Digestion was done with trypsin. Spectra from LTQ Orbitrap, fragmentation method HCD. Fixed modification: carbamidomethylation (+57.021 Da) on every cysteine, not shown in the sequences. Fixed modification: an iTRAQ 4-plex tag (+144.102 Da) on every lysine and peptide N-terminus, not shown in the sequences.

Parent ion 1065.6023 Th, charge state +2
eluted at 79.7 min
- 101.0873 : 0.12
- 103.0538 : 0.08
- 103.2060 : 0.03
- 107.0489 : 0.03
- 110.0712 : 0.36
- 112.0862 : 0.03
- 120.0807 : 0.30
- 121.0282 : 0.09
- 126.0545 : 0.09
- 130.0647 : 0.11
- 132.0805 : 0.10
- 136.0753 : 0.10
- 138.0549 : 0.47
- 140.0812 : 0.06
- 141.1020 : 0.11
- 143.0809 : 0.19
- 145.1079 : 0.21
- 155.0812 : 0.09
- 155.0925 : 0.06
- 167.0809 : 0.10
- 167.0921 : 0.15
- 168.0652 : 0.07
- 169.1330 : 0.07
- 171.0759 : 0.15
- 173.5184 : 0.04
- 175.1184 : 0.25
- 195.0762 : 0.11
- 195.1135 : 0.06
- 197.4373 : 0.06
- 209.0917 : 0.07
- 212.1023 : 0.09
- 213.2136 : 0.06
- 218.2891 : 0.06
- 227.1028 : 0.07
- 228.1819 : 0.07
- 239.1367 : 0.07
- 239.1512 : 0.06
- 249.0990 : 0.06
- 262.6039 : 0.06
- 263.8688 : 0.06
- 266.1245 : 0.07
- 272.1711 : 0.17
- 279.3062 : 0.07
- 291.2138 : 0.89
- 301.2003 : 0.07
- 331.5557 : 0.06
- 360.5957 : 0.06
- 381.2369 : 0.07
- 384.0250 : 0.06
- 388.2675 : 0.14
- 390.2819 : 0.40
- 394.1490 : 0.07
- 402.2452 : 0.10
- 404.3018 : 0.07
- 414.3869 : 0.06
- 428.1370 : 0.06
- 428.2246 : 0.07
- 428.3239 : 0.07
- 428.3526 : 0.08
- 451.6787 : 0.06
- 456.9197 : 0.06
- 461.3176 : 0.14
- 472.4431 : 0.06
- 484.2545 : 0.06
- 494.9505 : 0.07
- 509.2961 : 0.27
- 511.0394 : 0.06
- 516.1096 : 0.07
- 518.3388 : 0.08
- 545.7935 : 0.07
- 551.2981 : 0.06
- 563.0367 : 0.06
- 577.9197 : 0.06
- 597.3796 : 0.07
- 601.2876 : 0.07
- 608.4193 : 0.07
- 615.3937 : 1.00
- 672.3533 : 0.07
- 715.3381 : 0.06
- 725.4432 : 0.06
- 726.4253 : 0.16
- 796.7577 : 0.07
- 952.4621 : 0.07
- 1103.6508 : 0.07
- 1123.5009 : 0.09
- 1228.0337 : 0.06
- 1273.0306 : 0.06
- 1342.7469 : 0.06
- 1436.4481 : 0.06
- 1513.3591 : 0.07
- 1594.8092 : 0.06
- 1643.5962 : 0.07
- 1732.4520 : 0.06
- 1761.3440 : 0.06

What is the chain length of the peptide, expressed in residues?
16 residues long.

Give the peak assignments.
imm(H) (110.0712), imm(F) (120.0807), imm(Y) (136.0753), whole tag (145.1079), y(1) (291.2138), b(2) (381.2369), y(2) (390.2819), y(3) (461.3176), b(3) (509.2961), y(4) (518.3388), y(5) (615.3937), b(4) (672.3533), y(6)-NH3 (726.4253)

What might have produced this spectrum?
VHQYFNVELIQPGAVK
Estimated confidence: 99%

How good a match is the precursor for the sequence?
m/z (calc) = 1065.6011; error = +1.1 ppm.

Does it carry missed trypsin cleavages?
None were missed.

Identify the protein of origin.
Complement C3 (C3, P01024), residues 1463 to 1478.

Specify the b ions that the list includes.
b2, b3 and b4.